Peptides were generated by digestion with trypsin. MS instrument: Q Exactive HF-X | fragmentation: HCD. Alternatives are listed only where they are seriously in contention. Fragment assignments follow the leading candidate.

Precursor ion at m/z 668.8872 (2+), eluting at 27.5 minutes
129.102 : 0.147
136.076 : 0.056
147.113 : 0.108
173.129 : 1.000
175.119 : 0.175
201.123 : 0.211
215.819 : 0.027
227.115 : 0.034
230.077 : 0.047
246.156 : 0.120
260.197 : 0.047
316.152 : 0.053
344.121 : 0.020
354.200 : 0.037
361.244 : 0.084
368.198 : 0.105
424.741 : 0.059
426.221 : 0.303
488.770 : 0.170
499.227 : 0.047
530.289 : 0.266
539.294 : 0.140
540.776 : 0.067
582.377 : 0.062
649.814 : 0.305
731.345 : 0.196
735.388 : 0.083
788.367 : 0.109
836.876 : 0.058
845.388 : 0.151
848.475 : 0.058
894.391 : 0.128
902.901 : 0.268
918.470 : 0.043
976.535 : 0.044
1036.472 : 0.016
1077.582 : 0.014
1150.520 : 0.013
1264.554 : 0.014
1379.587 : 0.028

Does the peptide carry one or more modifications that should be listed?
No, there is none to report.

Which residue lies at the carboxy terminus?
K, lysine.

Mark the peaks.
147.113	y1
260.197	y2
361.244	y3
735.388	b6
368.198	b6^2
848.475	b7
424.741	b7^2
976.535	b8
488.770	b8^2
1077.582	b9
539.294	b9^2
129.102	y1-18
530.289	b9-18^2

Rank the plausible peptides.
RELQAHIQTLK
Estimated confidence: 0.99